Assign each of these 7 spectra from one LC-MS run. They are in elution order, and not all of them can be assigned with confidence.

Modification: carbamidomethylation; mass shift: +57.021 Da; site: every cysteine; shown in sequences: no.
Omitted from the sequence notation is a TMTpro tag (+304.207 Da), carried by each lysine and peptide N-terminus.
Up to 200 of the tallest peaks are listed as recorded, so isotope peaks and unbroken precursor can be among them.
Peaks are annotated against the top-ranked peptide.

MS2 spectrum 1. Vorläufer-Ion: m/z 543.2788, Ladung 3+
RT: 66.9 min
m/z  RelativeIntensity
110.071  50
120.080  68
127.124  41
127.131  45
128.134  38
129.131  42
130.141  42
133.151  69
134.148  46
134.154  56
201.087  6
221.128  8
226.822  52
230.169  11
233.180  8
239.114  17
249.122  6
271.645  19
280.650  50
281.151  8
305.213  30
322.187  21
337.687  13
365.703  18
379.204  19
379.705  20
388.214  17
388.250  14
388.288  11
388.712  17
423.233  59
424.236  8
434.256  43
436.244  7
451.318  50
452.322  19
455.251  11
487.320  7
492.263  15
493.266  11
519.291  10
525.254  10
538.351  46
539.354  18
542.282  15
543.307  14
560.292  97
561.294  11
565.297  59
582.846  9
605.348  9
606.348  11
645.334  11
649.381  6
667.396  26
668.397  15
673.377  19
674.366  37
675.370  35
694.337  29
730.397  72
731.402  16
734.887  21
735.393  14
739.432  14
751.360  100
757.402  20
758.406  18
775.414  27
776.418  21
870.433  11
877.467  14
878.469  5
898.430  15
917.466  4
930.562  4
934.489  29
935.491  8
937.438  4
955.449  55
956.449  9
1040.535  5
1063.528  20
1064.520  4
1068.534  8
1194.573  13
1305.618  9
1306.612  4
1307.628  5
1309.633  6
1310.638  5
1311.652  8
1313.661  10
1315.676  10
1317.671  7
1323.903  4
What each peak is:
y2 +FR 322.19
y3 +T 423.23
y4 +H 560.29
y4^2+ 280.65
y5 +I 673.38
y6 +G 730.40
y6^2+ 365.70
y7 +F 877.47
y8 +G 934.49
y9 +E 1063.53
y10 +M 1194.57
b1 +T(fo) 434.26
b2 +M 565.30
b3 +E 694.34
b4 +G 751.36
b5 +F 898.43
b6 +G 955.45
b7 +I 1068.53
y4-18 542.28
y4-18^2+ 271.65
y8-17 917.47
b6-18 937.44
a5 870.43
a7 1040.54
int(TF-28) 221.13
int(HT) 239.11
int(TF) 249.12
Imm-H 110.07
Imm-F 120.08
tag ion 305.21
reporter ion 127.12
reporter ion 127.13
reporter ion 128.13
reporter ion 129.13
reporter ion 130.14
reporter ion 133.15
reporter ion 134.15
reporter ion 134.15
y4^2+ isotope 281.15
y3 isotope 424.24
y4 isotope 561.29
y6 isotope 731.40
y7 isotope 878.47
y8 isotope 935.49
b6 isotope 956.45
Best candidate: T(fo)MEGFGIHTFR, 0.90
Formula: C67[13C]7H111N17[15N]2O20S; Theoretical neutral mass: 1626.8149 Da; Error: -0.2 ppm; Backbone bonds with an ion: 9 of 10; Residues the ladder does not order: F10-R11

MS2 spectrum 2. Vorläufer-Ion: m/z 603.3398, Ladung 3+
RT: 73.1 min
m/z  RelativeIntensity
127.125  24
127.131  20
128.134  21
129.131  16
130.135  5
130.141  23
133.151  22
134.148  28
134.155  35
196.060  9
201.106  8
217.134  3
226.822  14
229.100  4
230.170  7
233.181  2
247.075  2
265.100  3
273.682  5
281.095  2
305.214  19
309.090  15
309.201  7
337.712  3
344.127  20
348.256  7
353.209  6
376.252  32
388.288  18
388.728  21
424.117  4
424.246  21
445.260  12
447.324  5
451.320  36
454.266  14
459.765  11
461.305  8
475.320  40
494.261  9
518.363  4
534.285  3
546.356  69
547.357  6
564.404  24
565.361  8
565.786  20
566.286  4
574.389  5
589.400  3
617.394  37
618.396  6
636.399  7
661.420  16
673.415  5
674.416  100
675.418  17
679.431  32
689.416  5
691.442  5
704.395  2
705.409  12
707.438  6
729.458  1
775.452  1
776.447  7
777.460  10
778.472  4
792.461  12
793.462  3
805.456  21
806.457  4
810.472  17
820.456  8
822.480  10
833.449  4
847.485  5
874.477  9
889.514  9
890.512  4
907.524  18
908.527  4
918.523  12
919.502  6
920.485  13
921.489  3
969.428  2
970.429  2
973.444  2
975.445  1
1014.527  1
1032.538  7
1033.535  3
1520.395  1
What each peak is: no ion series assigned
Best candidate: no reliable match

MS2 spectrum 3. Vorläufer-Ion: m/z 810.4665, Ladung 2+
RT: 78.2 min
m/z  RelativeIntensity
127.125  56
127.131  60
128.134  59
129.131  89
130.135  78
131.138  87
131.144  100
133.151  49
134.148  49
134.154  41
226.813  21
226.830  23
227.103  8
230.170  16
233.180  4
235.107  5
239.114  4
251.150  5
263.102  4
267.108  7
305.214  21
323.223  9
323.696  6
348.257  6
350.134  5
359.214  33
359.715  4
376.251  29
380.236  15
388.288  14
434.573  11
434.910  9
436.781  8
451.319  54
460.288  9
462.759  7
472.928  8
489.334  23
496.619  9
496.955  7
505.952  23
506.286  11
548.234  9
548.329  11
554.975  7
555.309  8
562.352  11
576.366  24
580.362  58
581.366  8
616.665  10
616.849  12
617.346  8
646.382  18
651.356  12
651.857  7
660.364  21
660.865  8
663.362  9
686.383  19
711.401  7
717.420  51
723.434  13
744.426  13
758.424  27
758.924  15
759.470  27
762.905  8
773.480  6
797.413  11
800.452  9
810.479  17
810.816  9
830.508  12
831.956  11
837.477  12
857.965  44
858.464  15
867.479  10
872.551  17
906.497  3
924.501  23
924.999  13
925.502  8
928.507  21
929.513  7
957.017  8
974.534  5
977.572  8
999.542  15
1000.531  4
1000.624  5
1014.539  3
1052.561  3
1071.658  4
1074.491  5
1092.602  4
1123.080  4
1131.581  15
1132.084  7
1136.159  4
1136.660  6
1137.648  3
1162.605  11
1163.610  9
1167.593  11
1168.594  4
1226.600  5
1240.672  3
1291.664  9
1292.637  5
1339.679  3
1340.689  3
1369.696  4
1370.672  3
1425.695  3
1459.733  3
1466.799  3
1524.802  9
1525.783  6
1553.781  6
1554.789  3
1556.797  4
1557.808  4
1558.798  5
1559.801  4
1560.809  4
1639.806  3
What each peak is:
y1 +K 451.32
b1 +A 376.25
b2 +L 489.33
b3 +S 576.37
b4 +F 723.43
b5 +N 837.48
b6 +S 924.50
b7 +Q 1052.56
b8 +D 1167.59
y2-18 548.33
b6-18 906.50
a1 348.26
prec-18^2+ 800.45
tag ion 305.21
reporter ion 127.13
reporter ion 127.13
reporter ion 128.13
reporter ion 129.13
reporter ion 130.14
reporter ion 131.14
reporter ion 131.14
reporter ion 133.15
reporter ion 134.15
reporter ion 134.15
b6 isotope 925.50
b8 isotope 1168.59
Best candidate: ALSFNSQDK via the M+2 peak, 0.90
Formula: C59[13C]14H118N14[15N]4O22; Theoretical neutral mass: 1616.9019 Da; Backbone bonds with an ion: 8 of 8; Residues the ladder does not order: none

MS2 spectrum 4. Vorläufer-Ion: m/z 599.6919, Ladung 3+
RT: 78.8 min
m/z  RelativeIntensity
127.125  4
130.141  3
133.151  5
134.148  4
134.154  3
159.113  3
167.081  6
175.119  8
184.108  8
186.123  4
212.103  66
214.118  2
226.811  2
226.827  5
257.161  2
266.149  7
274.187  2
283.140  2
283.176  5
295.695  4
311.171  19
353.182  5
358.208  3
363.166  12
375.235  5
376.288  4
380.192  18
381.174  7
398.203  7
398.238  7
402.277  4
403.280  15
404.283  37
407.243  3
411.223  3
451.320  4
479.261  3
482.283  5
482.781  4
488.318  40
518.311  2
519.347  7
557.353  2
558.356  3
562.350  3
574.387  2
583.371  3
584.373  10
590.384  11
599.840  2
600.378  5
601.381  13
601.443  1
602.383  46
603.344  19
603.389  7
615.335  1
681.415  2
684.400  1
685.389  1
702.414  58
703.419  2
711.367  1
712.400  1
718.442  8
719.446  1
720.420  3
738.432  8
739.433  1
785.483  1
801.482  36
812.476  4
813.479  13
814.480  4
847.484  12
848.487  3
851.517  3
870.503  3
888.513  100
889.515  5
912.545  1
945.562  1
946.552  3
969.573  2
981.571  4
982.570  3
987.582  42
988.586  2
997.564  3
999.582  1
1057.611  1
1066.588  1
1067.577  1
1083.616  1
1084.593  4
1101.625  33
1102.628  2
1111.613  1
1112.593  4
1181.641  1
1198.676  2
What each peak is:
y1 +K 451.32
y3 +TT(fo) 681.42
y4 +G 738.43
y5 +L 851.52
b2 +TL 519.35
b3 +A 590.38
b4 +Q 718.44
b5 +E 847.48
b6 +V 946.55
y2-18 562.35
y4-18 720.42
reporter ion 127.13
reporter ion 130.14
reporter ion 133.15
reporter ion 134.15
reporter ion 134.15
b4 isotope 719.45
y4 isotope 739.43
b5 isotope 848.49
Best candidate: TLAQEVLGTT(fo)K, 0.35; else TLAQEVLGT(fo)TK, 0.05
The doubt is over which residue is modified.

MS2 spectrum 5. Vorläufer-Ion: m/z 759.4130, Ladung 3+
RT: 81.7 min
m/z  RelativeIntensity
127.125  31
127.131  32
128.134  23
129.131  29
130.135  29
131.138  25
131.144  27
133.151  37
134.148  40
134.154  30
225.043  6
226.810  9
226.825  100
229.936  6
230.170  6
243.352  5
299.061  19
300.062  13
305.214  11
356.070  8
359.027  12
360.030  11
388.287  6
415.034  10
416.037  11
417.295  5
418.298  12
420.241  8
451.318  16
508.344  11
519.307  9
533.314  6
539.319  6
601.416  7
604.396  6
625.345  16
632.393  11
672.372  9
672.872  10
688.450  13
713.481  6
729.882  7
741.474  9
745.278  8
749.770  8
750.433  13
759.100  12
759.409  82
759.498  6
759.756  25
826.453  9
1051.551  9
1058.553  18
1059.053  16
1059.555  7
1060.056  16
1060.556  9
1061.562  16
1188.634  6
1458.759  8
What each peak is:
y5 625.35
y9^2+ 672.37
y10 +N(deam) 1458.76
y10^2+ 729.88
b1 +D 420.24
b2 +V 519.31
b3 +I 632.39
b9^2+ 826.45
b13^2+ 1051.55
a3 604.40
prec^3+ 759.41
tag ion 305.21
reporter ion 127.13
reporter ion 127.13
reporter ion 128.13
reporter ion 129.13
reporter ion 130.14
reporter ion 131.14
reporter ion 131.14
reporter ion 133.15
reporter ion 134.15
reporter ion 134.15
y9^2+ isotope 672.87
Best candidate: DVIWN(deam)GNKDFFGVR, 0.95
Formula: C93[13C]14H160N22[15N]4O28; Theoretical neutral mass: 2275.2246 Da; Error: -3.3 ppm; Backbone bonds with an ion: 7 of 13; Residues the ladder does not order: G6-D9, F10-V13

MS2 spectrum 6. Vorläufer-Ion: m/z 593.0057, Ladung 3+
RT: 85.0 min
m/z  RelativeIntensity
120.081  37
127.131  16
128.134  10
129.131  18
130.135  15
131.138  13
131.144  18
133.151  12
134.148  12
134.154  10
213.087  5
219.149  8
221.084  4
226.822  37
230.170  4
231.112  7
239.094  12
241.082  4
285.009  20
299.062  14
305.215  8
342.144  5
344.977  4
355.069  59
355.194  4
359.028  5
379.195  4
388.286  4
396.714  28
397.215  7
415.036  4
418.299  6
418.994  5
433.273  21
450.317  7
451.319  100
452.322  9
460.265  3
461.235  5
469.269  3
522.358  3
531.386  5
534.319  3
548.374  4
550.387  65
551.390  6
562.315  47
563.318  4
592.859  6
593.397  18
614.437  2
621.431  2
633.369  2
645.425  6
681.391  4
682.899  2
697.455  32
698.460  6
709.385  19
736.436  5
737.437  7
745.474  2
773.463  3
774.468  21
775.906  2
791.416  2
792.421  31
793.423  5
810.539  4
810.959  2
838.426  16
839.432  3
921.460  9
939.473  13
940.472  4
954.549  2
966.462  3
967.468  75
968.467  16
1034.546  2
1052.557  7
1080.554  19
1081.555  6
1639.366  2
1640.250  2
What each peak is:
y1 +K 451.32
y2 +V 550.39
y3 +F 697.46
y4 +L 810.54
b1 +Q 433.27
b2 +E 562.32
b3 +F 709.39
b4 +T(fo) 838.43
b5 +E 967.47
b6 +L 1080.55
a2 534.32
a3 681.39
a5 939.47
a6 1052.56
Imm-F 120.08
tag ion 305.22
reporter ion 127.13
reporter ion 128.13
reporter ion 129.13
reporter ion 130.14
reporter ion 131.14
reporter ion 131.14
reporter ion 133.15
reporter ion 134.15
reporter ion 134.15
y1 isotope 452.32
y2 isotope 551.39
b2 isotope 563.32
y3 isotope 698.46
b4 isotope 839.43
a5 isotope 940.47
b5 isotope 968.47
b6 isotope 1081.56
Best candidate: QEFT(fo)ELFVK, 0.90
Formula: C71[13C]14H131N13[15N]4O23; Theoretical neutral mass: 1775.9955 Da; Error: -0.1 ppm; Backbone bonds with an ion: 8 of 8; Residues the ladder does not order: none

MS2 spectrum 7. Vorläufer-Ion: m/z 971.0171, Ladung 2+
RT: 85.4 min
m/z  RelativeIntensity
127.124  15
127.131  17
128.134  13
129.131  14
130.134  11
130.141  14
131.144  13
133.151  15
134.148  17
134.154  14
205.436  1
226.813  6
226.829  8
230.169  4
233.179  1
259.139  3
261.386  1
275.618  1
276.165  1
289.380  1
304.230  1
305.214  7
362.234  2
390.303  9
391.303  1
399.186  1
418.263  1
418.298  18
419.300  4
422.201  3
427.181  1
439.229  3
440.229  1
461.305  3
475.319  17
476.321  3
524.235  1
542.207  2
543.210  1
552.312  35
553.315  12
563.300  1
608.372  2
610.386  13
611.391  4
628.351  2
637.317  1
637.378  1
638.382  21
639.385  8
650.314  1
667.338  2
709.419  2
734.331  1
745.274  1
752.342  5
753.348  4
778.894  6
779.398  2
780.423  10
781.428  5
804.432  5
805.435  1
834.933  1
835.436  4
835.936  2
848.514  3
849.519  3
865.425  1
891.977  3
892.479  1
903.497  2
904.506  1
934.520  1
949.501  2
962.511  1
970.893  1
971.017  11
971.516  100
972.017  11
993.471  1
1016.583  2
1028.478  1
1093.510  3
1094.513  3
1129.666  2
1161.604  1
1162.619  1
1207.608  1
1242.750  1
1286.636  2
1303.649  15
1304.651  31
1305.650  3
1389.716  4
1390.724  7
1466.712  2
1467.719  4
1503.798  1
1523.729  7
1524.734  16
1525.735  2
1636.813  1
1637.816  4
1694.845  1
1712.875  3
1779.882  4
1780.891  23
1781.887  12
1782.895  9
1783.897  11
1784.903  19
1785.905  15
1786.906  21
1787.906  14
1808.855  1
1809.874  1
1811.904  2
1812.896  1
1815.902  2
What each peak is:
y2 +TR 276.17
y3 +Y 439.23
y4 +I 552.31
y5 +D 667.34
y6 +L 780.42
y9 +TDD(-h2o) 1093.51
y11 +PI 1303.65
y12 +Y 1466.71
y13 +G 1523.73
b1 +L 418.30
b2 +G 475.32
b3 +Y 638.38
b5 +PI 848.51
b8 +TDD(-h2o) 1161.60
b10 +LD 1389.72
y2-17 259.14
y3-17 422.20
y5-17 650.31
a1 390.30
a3 610.39
prec^2+ 971.02
int(ITDD(-h2o)) 427.18
int(PITDD(-h2o)) 524.24
int(PITDD(-h2o)L) 637.32
tag ion 305.21
reporter ion 127.12
reporter ion 127.13
reporter ion 128.13
reporter ion 129.13
reporter ion 130.13
reporter ion 130.14
reporter ion 131.14
reporter ion 133.15
reporter ion 134.15
reporter ion 134.15
a1 isotope 391.30
b1 isotope 419.30
y3 isotope 440.23
b2 isotope 476.32
y4 isotope 553.32
a3 isotope 611.39
b3 isotope 639.39
y6 isotope 781.43
b5 isotope 849.52
y9 isotope 1094.51
b10 isotope 1390.72
y12 isotope 1467.72
Best candidate: LGYPITDD(-h2o)LDIYTR, 0.35; else LGYPITD(-h2o)DLDIYTR, 0.25; else LGYPIT(-h2o)DDLDIYTR, 0.25
The doubt is over which residue is modified.

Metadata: Digestion enzyme: trypsin. The instrument was Orbitrap Fusion Lumos.